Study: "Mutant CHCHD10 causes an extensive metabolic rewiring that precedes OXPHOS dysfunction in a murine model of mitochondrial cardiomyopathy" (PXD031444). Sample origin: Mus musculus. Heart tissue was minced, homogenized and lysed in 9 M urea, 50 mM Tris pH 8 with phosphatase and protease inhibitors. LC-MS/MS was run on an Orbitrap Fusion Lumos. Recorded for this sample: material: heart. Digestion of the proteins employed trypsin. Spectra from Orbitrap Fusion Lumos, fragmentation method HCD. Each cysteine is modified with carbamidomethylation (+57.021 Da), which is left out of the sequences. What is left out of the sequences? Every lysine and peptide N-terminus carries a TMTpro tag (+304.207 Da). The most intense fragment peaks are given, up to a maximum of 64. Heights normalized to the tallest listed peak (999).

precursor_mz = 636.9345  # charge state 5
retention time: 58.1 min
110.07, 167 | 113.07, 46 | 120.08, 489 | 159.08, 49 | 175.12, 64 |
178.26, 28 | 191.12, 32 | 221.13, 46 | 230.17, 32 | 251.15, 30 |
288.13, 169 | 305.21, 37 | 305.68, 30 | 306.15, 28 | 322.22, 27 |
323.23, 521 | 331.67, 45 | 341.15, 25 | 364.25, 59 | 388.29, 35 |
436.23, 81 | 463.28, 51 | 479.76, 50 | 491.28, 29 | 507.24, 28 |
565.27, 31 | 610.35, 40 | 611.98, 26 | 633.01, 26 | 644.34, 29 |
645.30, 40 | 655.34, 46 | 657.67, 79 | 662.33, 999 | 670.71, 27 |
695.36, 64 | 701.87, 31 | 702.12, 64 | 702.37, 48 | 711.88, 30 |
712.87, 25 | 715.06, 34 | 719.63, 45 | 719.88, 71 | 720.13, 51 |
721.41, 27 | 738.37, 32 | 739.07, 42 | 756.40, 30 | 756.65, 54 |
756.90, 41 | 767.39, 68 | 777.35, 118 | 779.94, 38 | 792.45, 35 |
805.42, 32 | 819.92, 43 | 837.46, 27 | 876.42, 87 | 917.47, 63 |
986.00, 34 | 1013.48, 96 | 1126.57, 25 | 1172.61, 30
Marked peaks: y1+ +R 175.12; y3+ +NF 436.23; y4+ +E 565.27; y5+ +P 662.33; y5++ 331.67; y6+ +D 777.35; y7+ +V 876.42; y8+ +H 1013.48; y8++ 507.24; y9+ +L 1126.57; y10++ +K 779.94; y11++ +D 837.46; y12++ +C 917.47; y12+++ 611.98; y13++ +H 986.00; y13+++ 657.67; y14+++ +L 695.36; y15+++ +E 738.37; y16+++ +S 767.39; b2+ +GT 463.28; b3+ +F 610.35; y5-NH3+ 645.30; int. AS 159.08; int. LH 251.15; int. FAS-H2O 288.13; int. FAS 306.15; int. PEN 341.15; immonium H 110.07; immonium F 120.08; whole tag 305.21
Candidate peptides:
1. GTFASLSELHCDKLHVDPENFR (prob. 99%)
Modifications: only the fixed ones
Formula: C128[13C]14H220N34[15N]4O42S
Precursor mass error: +1.3 ppm
Residues whose order the peaks leave open: G1-T2, A4-L6, N20-F21